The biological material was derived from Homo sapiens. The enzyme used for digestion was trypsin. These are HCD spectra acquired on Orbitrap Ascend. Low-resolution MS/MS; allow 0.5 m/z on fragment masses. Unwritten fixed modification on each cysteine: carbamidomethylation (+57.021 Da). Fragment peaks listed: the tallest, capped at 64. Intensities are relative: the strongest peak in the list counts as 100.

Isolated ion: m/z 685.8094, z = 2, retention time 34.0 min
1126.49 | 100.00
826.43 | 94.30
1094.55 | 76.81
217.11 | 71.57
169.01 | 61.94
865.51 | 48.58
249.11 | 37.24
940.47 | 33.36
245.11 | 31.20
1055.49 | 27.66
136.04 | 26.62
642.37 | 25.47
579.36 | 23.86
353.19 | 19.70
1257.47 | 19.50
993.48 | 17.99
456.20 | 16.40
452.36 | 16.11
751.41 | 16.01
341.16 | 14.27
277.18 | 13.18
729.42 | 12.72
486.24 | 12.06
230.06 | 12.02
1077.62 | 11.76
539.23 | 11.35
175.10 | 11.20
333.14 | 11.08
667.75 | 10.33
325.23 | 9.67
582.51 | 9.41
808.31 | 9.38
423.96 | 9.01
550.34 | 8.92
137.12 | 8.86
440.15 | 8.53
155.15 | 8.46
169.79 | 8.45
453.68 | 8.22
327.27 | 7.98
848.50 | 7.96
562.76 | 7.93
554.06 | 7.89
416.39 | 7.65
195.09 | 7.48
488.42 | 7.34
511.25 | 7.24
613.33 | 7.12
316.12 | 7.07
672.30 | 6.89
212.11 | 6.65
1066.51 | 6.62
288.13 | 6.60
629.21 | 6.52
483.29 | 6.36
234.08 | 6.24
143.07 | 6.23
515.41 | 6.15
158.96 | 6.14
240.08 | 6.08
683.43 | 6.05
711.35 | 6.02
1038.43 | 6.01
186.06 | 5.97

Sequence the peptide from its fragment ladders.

Charge 2+ and m/z 685.8094 put the neutral mass of the precursor at 1369.604 Da.

y series read C-terminus first; origin at water plus a proton (19.018):
y? 155.15: +136.13 = residues left unassigned
y? 341.16: +186.01 = a gap, perhaps W, or A + D, or E + G, or S + V
y? 456.20: +115.04 = D
y? 729.42: +273.22 = a gap, perhaps C(+57.02) + L/I, or S + W
y? 826.43: +97.01 = P
y? 940.47: +114.04 = N
y? 1055.49: +115.02 = D
y? 1126.49: +71.00 = A
y? 1257.47: +130.98 = M
The gap from the last y ion to the whole peptide (MH+) is 113.14, which corresponds to L/I

b series read N-terminus first; origin at a proton (1.007):
b2 245.11: +244.10 = a gap, perhaps D + E, or F + P, or L/I + M, or M(+15.99) + P
b3 316.12: +71.01 = A

Sequence with mass gaps: LMADNP<273.22>D<186.01><136.13>. L = Leu or Ile.

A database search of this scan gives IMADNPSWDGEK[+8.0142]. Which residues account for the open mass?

273.22 = SW (calculated 273.111)
186.01 = GE (calculated 186.064)
136.13 = K[+8.0142] (calculated 136.109)
Calculated mass 1369.606 Da; observed 1369.604 Da.

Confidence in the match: 99%
Assigned peaks: {"155.15": "y1", "341.16": "y3", "456.20": "y4", "729.42": "y6", "826.43": "y7", "940.47": "y8", "1055.49": "y9", "1126.49": "y10", "1257.47": "y11", "629.21": "y11^2", "245.11": "b2", "316.12": "b3", "1038.43": "y9-NH3", "217.11": "a2", "288.13": "a3", "642.37": "y5 or b6"}